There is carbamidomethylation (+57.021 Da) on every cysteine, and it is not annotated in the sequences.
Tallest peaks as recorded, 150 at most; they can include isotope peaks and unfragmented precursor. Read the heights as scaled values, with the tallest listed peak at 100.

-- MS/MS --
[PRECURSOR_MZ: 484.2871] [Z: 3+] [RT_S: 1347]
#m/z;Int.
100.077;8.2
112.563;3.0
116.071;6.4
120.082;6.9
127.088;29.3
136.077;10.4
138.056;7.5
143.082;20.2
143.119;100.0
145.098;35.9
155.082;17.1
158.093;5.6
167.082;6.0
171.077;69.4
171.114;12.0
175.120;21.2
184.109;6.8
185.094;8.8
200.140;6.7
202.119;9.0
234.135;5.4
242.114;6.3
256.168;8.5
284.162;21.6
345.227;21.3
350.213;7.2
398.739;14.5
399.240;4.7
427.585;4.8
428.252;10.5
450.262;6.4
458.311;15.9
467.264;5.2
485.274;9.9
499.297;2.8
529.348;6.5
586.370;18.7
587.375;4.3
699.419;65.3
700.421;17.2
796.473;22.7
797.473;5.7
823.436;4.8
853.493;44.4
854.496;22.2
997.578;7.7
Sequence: GLP[Oxidation]GIKGP[Oxidation]P[Oxidation]GALGLR 75%
Ions assigned:
mz,ion
143.082,internal P[Oxidation]G-CO
143.119,a2
158.093,y1-NH3
171.077,internal P[Oxidation]G
171.114,b2
175.120,y1
242.114,internal P[Oxidation]GA
256.168,a3
284.162,b3
345.227,y3
350.213,y7(2+)
427.585,y13(3+)
458.311,y4
499.297,y10(2+)
529.348,y5
586.370,y6
587.375,y6 13C
699.419,y7
700.421,y7 13C
997.578,y10

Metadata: The origin of the sample is Homo sapiens. Laser microdissection of cartilage zones, in situ trypsin digestion with RapiGest, label-free data-dependent LC-MS/MS on Q Exactive with Dionex Ultimate 3000 nanoLC. The sample: material: articular cartilage; extract: deep zone. Protease used: trypsin. Measurements were performed with Q Exactive as the instrument.